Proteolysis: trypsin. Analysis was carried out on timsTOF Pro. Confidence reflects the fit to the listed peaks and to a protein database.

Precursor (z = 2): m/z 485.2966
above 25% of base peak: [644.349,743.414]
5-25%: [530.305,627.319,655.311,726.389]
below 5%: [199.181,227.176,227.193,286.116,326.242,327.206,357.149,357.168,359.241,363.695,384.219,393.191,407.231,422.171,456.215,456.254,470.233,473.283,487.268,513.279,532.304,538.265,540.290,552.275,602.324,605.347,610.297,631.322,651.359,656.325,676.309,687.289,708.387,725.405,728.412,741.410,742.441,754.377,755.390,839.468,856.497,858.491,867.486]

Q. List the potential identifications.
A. LIVNGNAIR
Certainty: 99%

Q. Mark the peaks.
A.
y7 743.41
y6 644.35
y5 530.31
y7-NH3 726.39
y6-NH3 627.32
y8 856.50
b2 227.18
y4 473.28
internal NGNA 357.15
y5-NH3 513.28
y3 359.24
a2 199.18
y8-NH3 839.47
y4-NH3 456.25
b3 326.24
y7-NH3^2 363.70
internal NGN 286.12

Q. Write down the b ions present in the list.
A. b2 and b3.

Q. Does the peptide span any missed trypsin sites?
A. None present.

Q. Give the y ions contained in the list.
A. y3, y4, y5, y6, y7 and y8.

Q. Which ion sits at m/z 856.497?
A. The identity of the m/z 856.497 peak is y8: the last 8 residues (IVNGNAIR), charge 1+.